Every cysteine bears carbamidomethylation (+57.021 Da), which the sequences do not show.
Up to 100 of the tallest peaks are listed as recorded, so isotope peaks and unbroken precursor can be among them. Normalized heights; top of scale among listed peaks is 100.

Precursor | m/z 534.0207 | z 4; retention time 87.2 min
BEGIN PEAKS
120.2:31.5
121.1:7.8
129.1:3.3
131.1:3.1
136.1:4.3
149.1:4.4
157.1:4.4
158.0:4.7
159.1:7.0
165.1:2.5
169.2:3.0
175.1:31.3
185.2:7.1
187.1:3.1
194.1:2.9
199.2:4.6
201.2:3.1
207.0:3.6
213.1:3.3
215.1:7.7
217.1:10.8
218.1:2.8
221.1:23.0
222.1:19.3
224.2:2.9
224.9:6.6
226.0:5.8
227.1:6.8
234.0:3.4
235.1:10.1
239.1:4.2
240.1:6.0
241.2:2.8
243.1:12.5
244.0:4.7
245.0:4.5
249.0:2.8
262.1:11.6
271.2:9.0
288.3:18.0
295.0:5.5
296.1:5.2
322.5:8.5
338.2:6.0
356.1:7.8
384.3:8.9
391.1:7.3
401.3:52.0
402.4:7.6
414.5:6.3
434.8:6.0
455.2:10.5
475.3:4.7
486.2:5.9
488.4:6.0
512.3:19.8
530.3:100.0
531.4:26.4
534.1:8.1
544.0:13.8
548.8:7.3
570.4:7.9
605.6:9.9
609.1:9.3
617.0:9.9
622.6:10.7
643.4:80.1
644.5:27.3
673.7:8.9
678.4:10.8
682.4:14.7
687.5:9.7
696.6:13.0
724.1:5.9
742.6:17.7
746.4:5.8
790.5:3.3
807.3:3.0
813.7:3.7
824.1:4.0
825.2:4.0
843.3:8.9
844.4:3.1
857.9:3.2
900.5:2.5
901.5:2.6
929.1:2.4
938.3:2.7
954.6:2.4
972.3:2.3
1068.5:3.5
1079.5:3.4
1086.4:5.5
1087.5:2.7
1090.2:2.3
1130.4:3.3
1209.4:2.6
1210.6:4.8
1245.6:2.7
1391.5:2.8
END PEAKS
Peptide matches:
* FNEEHADKDFSAVIELLR - 99%
Formula: C95H145N25O31
Bond coverage: 11 of 17
Precursor neutral mass: 2132.054 Da
Order not shown by the fragments: F1-N2, E4-D7, K8-D9, S11-A12
Peak annotations: 120.2 immonium F, 157.1 y(1)-H2O, 158.0 y(1)-NH3, 175.1 y(1), 262.1 b(2), 271.2 y(2)-NH3, 288.3 y(2), 322.5 y(5)^2+, 384.3 y(3)-NH3, 391.1 b(3), 401.3 y(3), 402.4 y(3) iso1, 512.3 y(4)-H2O, 530.3 y(4), 531.4 y(4) iso1, 544.0 b(9)^2+, 617.0 b(10)^2+, 643.4 y(5), 644.5 y(5) iso1, 687.5 b(12)-H2O^2+, 696.6 b(12)^2+, 742.6 y(6), 843.3 b(7), 844.4 b(7) iso1, 900.5 y(8), 1068.5 b(9)-H2O, 1086.4 b(9), 1087.5 b(9) iso1, 1391.5 b(12)

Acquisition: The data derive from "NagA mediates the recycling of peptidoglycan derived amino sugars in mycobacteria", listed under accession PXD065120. The biological source of the sample is Mycolicibacterium smegmatis. Recorded for this sample: material: whole cells; medium: Middlebrook 7H9; time: mid-exponential phase (OD600 0.8); genotype: nagA deletion mutant. Enzymatic digestion was performed using trypsin. The peptides were measured on Orbitrap Fusion. Fragment masses are of low resolution, good to about 0.5 m/z.